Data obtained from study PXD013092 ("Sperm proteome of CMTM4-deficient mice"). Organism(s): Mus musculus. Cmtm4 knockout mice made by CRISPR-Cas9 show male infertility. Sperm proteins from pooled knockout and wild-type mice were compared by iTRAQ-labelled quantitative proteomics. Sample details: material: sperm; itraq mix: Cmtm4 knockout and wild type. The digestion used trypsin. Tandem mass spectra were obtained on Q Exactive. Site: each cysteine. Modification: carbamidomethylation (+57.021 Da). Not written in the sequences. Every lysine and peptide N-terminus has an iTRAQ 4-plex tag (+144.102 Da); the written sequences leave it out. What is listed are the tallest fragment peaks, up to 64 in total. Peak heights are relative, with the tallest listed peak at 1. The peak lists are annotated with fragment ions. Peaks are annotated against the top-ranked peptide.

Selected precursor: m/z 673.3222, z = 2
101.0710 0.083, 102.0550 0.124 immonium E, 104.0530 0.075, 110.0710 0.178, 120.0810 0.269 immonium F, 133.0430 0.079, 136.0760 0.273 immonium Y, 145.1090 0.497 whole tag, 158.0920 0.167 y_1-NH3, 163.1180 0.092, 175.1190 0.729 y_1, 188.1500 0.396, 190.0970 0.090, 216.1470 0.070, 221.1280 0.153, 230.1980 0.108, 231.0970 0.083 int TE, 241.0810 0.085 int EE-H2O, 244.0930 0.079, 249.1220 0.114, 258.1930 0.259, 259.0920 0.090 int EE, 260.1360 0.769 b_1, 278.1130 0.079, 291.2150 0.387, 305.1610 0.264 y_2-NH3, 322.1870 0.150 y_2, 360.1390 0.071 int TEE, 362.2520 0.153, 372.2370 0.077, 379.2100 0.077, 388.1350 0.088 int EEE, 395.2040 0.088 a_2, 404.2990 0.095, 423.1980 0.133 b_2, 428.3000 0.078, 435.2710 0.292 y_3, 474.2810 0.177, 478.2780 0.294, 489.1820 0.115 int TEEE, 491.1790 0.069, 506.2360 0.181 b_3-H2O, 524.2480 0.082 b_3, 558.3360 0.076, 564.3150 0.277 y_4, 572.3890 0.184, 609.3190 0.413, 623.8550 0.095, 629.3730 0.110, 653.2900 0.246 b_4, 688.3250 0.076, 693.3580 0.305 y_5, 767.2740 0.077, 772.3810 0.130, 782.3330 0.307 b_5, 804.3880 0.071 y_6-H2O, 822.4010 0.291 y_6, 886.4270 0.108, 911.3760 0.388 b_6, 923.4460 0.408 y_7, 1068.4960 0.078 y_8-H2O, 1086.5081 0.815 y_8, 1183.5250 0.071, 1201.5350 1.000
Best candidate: DYTEEEIFR, firm
Mods: only the fixed ones
Monoisotopic mass: 1344.6319 Da
Precursor mass error: -1.6 ppm
Bond coverage: 8 of 8